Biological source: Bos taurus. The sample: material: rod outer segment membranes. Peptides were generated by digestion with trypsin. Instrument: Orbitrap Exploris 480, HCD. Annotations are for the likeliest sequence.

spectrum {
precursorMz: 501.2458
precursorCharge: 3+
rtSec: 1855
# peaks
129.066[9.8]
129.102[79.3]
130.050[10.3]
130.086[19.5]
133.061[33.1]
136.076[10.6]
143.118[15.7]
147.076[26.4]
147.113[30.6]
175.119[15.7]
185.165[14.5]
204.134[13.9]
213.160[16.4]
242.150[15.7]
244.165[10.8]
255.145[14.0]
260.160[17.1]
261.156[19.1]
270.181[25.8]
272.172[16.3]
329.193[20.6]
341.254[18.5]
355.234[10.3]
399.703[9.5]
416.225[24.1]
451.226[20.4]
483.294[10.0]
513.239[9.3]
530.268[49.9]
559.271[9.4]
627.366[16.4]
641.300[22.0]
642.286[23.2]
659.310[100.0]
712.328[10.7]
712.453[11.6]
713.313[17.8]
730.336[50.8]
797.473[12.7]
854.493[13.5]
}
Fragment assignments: 175.12 (y1 +R) | 272.17 (y2 +P) | 329.19 (y3 +G) | 416.23 (y4 +S) | 530.27 (y5 +N) | 659.31 (y6 +E) | 559.27 (b5) | 730.34 (b7 +NG) | 255.15 (y2-NH3) | 513.24 (y5-NH3) | 641.30 (y6-H2O) | 642.29 (y6-NH3) | 712.33 (b7-H2O) | 713.31 (b7-NH3)
Top hit: KLDDSNGIENSGPR
P(correct): 0.99
Calculated mass: 1500.7168 Da
Precursor mass error: -0.9 ppm
Explained intensity: 44%
Bond coverage: 8 of 13
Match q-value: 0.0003
Taxon: Bos taurus
Cleavage: one end was not made by the enzyme
Order not fixed by the main ion series: K1-S5, N6-G7